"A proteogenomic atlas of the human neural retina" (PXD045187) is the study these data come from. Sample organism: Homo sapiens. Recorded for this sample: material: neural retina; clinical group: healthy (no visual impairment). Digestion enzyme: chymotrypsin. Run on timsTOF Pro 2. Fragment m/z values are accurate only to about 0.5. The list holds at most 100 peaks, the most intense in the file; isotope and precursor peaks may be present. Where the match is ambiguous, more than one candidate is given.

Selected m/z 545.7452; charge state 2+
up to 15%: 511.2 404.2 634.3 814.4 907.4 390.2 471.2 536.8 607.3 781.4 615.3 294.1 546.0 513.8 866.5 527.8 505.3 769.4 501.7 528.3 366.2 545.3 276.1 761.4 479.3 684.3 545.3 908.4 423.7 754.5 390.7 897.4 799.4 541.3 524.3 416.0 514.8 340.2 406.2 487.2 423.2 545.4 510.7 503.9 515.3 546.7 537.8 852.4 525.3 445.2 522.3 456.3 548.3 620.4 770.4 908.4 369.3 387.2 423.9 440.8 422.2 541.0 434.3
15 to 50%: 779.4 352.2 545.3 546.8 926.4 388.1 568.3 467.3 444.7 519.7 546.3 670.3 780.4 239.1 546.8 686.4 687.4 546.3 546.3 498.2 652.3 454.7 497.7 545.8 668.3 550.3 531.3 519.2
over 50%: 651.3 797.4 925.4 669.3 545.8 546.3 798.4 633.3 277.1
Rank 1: THLDTTQQM[+15.9949] (prob. 99%)
Modified residues: oxidation on M9 | Error: -0.2 ppm | Backbone bonds with an ion: 7 of 8 | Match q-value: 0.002 | Protein match: Dynactin subunit 2 (DCTN2, Q13561) | Location: 351-359 | Neutral mass: 1089.476 Da
Labelled peaks: 239.1 [b2], 276.1 [y2-H2O], 294.1 [y2], 352.2 [b3], 404.2 [y3-H2O], 422.2 [y3], 467.3 [b4], 505.3 [y4-H2O], 536.8 [parent-H2O 2+], 550.3 [b5-H2O], 568.3 [b5], 607.3 [y5-NH3], 651.3 [b6-H2O], 652.3 [b6-H2O isotope], 669.3 [b6], 670.3 [b6 isotope], 779.4 [b7-H2O], 797.4 [b7], 798.4 [b7 isotope], 852.4 [y7], 907.4 [b8-H2O], 925.4 [b8], 926.4 [b8 isotope]